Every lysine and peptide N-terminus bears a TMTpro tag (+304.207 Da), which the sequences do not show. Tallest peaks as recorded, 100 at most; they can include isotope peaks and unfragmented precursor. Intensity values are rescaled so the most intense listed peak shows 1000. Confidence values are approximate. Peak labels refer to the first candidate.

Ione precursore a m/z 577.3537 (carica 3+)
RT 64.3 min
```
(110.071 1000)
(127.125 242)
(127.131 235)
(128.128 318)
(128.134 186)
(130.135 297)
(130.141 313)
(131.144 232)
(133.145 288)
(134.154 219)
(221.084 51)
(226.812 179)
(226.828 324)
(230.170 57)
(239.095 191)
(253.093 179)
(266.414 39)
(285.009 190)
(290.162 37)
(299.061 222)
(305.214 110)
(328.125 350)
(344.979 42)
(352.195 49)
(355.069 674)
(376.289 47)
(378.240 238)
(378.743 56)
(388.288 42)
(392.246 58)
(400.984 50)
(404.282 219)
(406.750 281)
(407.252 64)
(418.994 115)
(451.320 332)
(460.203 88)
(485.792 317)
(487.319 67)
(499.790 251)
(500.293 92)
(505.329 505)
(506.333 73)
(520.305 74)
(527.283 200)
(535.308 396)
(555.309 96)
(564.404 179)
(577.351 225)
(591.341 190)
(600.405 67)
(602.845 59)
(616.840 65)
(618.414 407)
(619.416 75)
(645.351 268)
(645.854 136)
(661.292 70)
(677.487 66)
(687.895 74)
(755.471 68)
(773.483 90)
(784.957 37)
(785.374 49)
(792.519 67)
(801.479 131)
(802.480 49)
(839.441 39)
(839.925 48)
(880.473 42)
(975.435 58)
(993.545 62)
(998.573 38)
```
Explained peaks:
| m/z | ion |
|---|---|
| 110.071 | immonium H |
| 451.320 | y(1) |
| 128.128 | tag reporter |
| 130.141 | tag reporter |
| 130.135 | tag reporter |
| 133.145 | tag reporter |
| 127.125 | tag reporter |
| 127.131 | tag reporter |
| 131.144 | tag reporter |
| 577.351 | p 3+ |
| 134.154 | tag reporter |
| 527.283 | b(7) 2+ |
| 591.341 | b(3) |
| 128.134 | tag reporter |
| 564.404 | y(2) |
| 801.479 | b(5) |
| 305.214 | whole tag |
| 773.483 | a(5) |
| 520.305 | b(2) |
| 792.519 | y(4) |
| 677.487 | y(3) |
| 802.480 | b(5) 13C |
Proposed peptide: QSAPLHDLLK (almost certain)
Elemental formula: C66[13C]14H134N16[15N]4O21
Cleavages seen: 7 of 9
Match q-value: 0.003

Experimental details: The digesting enzyme was trypsin. Instrument: Orbitrap Fusion Lumos.